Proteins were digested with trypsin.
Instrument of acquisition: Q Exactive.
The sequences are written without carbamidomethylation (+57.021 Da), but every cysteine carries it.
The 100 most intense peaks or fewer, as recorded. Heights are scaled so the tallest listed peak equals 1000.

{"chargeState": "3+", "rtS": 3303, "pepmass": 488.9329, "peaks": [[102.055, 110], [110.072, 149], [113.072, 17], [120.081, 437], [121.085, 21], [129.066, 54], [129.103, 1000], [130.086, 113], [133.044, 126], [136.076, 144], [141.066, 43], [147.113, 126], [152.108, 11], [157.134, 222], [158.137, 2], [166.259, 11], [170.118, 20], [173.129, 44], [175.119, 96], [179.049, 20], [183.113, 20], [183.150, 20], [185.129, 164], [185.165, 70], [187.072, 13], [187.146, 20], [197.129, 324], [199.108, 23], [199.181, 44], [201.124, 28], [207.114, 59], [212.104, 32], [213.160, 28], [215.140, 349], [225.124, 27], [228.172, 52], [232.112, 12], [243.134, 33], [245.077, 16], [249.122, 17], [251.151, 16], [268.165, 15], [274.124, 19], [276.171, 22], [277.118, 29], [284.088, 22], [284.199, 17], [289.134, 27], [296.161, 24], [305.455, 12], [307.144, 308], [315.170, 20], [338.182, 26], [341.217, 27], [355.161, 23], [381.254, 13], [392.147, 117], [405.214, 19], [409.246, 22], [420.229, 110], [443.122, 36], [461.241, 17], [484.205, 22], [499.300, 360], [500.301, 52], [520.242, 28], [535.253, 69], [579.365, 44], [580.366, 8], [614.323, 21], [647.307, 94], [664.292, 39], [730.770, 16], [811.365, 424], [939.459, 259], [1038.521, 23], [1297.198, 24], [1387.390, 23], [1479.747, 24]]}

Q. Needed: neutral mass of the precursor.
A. 1463.777 Da, the result of (m/z minus 1.00728) times 3.

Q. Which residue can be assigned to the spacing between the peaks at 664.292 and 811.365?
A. The two peaks differ by 147.073; this matches phenylalanine (F), residue mass 147.068.

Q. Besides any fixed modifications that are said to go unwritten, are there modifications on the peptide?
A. Negative.

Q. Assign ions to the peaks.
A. 102.055 -> a1 | 120.081 -> imm. F | 121.085 -> imm. F isotope | 129.103 -> y1-H2O | 130.086 -> y1-NH3 | 133.044 -> imm. C(cam) | 147.113 -> y1 | 215.140 -> a2 | 225.124 -> b2-H2O | 243.134 -> b2 | 284.199 -> int(ALV) | 289.134 -> y2-H2O | 296.161 -> b3-H2O | 307.144 -> y2 | 392.147 -> int(FED) | 405.214 -> int(KFE) | 409.246 -> b4-H2O | 420.229 -> y3 | 520.242 -> int(KFED) | 535.253 -> y4 | 664.292 -> y5 | 811.365 -> y6 | 939.459 -> y7 | 1038.521 -> y8

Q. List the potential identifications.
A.
#1 ELALVKFEDLCK [near certain]